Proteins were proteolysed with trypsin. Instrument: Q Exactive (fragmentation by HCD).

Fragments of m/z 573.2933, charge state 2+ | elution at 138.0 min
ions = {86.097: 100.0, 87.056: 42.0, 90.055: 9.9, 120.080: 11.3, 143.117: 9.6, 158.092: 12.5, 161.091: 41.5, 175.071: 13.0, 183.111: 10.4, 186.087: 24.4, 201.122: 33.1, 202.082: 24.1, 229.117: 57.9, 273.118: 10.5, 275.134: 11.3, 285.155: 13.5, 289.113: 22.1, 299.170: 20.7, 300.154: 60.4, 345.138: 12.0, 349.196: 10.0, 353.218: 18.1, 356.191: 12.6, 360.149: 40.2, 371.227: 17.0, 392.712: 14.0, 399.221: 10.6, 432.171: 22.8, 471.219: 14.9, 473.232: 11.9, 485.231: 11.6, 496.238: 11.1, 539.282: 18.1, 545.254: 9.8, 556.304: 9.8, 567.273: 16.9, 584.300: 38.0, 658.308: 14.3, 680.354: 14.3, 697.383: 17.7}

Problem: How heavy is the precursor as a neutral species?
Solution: M = (m/z − 1.00728) × 2 = 1144.572 Da.

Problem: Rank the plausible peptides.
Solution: {"LDAVNALSSNAA": "almost certain, 99%"}

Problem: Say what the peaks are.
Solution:
- immonium L/I, 86.10
- immonium N, 87.06
- y1, 90.06
- int NA-CO, 158.09
- y2, 161.09
- int SS, 175.07
- int NA, 186.09
- a2, 201.12
- int SN, 202.08
- b2, 229.12
- int SNA, 273.12
- y3, 275.13
- int AVN, 285.16
- int SSN, 289.11
- int NAL, 299.17
- b3, 300.15
- y4-NH3, 345.14
- int AVNA, 356.19
- int SSNA, 360.15
- a4, 371.23
- b4, 399.22
- y5-NH3, 432.17
- b5-NH3, 496.24
- y6-NH3, 545.25
- a6, 556.30
- b6-NH3, 567.27
- b6, 584.30
- b7-NH3, 680.35
- b7, 697.38

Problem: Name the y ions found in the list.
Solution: y1, y2 and y3.

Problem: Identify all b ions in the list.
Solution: b2, b3, b4, b6 and b7.

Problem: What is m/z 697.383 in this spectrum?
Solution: m/z 697.383 corresponds to b7, i.e. the first 7 residues (LDAVNAL), charge 1+.